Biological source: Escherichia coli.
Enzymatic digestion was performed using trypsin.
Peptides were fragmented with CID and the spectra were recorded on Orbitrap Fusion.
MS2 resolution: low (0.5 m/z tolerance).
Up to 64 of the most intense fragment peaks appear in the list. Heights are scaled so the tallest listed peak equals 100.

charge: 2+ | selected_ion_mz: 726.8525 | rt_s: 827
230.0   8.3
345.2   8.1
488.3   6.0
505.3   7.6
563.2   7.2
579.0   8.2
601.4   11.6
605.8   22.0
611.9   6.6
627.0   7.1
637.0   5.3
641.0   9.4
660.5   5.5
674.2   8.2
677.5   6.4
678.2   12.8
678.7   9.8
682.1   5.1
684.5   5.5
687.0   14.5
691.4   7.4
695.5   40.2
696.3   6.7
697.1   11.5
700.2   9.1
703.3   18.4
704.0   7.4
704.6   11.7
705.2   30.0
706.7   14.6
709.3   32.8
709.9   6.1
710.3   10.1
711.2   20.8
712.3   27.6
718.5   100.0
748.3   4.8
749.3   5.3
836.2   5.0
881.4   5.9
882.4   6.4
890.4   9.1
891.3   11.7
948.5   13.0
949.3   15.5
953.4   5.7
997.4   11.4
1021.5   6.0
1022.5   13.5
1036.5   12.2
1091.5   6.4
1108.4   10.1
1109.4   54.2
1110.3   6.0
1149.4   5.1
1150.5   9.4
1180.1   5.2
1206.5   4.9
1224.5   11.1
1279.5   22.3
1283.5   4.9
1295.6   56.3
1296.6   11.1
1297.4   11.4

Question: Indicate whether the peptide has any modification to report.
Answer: Yes, report a TMT 6/10/11-plex tag on the N-terminus.

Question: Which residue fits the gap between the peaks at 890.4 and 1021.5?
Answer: Gap of 131.1 observed, consistent with residue mass 131.0 for methionine (M).

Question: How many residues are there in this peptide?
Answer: Its length is 12 residues.

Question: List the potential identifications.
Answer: [+229.1629]-DSMGQSLSGGER (confident)

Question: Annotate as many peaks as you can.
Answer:
y5	505.3
y7	705.2
y9	890.4
y10	1021.5
y11	1108.4
b1	345.2
b3	563.2
b5	748.3
b7	948.5
b10	1149.4
y5-NH3	488.3
y6-NH3	601.4
y11-NH3	1091.5

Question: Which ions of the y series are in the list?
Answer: y5, y7, y9, y10 and y11.